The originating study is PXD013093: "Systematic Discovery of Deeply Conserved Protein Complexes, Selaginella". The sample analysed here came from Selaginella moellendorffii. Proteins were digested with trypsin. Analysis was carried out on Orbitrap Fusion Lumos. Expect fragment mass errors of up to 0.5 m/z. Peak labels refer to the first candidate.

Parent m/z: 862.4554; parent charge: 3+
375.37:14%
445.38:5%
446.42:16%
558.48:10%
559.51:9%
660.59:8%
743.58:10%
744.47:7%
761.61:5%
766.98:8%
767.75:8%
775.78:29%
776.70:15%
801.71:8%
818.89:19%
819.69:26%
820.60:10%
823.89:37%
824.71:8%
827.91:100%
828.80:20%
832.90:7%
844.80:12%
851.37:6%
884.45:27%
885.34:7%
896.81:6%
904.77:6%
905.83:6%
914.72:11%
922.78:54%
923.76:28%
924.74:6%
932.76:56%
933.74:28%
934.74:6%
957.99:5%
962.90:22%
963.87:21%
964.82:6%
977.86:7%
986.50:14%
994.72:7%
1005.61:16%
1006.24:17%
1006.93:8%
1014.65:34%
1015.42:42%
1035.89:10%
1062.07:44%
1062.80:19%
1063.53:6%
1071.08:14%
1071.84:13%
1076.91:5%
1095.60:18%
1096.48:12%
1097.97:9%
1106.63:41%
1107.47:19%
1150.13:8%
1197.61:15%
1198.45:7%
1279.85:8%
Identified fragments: y14²⁺ at 827.91 | b9 at 932.76 | y8 at 922.78 | b15-H2O²⁺ at 823.89 | y7 at 775.78 | b9 iso1 at 933.74 | y8 iso1 at 923.76 | y15²⁺ at 884.45 | b8 at 819.69 | y4 at 446.42 | y7 iso1 at 776.70 | b22-H2O²⁺ at 1197.61 | y3 at 375.37 | y17²⁺ at 986.50 | b9-H2O at 914.72 | b5 at 558.48 | y9 at 1035.89 | b8 iso1 at 820.60 | b8-H2O at 801.71 | y6 at 660.59 | b15²⁺ at 832.90 | y16²⁺ at 957.99 | b4 at 445.38
Match: TTELIGGFIPYEQTLFDTIASIR
Confidence in the match: 0.99
Calculated mass: 2584.3425 Da; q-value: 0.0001; Taxon: Selaginella moellendorffii; Order not shown by the fragments: T1-L4, P10-T14, T18-I19, S21-R23